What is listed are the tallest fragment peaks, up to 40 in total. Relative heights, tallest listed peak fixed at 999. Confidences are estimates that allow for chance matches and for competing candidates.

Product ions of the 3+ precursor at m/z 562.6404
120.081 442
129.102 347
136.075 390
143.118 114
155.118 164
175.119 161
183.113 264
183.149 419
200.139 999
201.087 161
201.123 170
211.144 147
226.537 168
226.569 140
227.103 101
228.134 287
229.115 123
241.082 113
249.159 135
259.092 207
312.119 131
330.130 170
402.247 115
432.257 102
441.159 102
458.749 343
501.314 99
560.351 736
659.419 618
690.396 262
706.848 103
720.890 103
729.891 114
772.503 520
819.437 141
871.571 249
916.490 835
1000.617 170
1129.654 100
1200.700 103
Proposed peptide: NLQ[+0.9840]EAEEVLVGSLRK (strong, 95%)
Chemical formula: C72H124N20O26 | Explained intensity: 46% | Cleavages seen: 8 of 14 | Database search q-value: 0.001 | Source protein: Enoyl-(Acyl-carrier-protein) reductase II (Ferpe_0889, H9UBV8) | Neutral mass: 1684.899 Da
Interpreted peaks:
- 560.351: y5
- 659.419: y6
- 772.503: y7
- 871.571: y8
- 1000.617: y9
- 1129.654: y10
- 1200.700: y11
- 729.891: y13²⁺
- 228.134: b2
- 129.102: y1-H2O
- 720.890: y13-H2O²⁺
- 200.139: a2
- 312.119: internal Q[+0.9840]EA-H2O
- 330.130: internal Q[+0.9840]EA

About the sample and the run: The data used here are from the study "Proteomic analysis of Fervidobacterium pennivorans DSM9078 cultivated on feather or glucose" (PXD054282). The sample was obtained from Fervidobacterium pennivorans DSM 9078. Recorded for this sample: strain: DSM 9078; genome: CP003260. The protease here was trypsin. MS instrument: Orbitrap Exploris 480.